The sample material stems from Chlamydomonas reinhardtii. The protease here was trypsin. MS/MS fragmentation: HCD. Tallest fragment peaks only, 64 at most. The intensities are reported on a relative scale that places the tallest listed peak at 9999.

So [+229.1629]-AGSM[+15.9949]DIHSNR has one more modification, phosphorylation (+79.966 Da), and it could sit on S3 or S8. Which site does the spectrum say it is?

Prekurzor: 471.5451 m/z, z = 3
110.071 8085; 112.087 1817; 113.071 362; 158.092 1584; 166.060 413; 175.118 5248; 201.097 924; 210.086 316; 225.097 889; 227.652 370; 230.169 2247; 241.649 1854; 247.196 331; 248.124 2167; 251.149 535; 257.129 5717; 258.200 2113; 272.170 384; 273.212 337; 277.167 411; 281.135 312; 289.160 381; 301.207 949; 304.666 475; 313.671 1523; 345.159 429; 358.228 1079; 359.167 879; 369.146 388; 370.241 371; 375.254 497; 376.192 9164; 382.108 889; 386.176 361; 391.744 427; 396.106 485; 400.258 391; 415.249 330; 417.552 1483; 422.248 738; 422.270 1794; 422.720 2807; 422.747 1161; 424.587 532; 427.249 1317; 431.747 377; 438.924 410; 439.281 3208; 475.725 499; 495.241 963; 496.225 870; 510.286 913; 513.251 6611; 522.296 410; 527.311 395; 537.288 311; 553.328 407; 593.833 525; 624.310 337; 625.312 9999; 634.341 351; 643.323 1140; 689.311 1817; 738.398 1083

There is a fit between y(4) 2+ at 257.129, y(3) at 376.192 and y(4) at 513.251 and S3, and none between y(4) 2+ at 257.129, y(3) at 376.192 and y(4) at 513.251 and S8. Modification site S3, peptide [+229.1629]-AGS[+79.9663]M[+15.9949]DIHSNR.

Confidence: 0.99
Marked peaks: 376.192 -> y(3), 110.071 -> imm(H), 513.251 -> y(4), 257.129 -> y(4) 2+, 175.118 -> y(1), 230.169 -> intact tag, 248.124 -> y(4)-H2O 2+, 112.087 -> imm(R-NH3), 689.311 -> b(5)-H3PO4, 158.092 -> y(1)-NH3, 313.671 -> y(5) 2+, 427.249 -> b(3)-H3PO4, 358.228 -> b(2), 495.241 -> y(4)-H2O, 301.207 -> b(1), 225.097 -> int HS, 359.167 -> y(3)-NH3, 496.225 -> y(4)-NH3, 251.149 -> int IH, 304.666 -> y(5)-H2O 2+, 289.160 -> y(2), 273.212 -> a(1)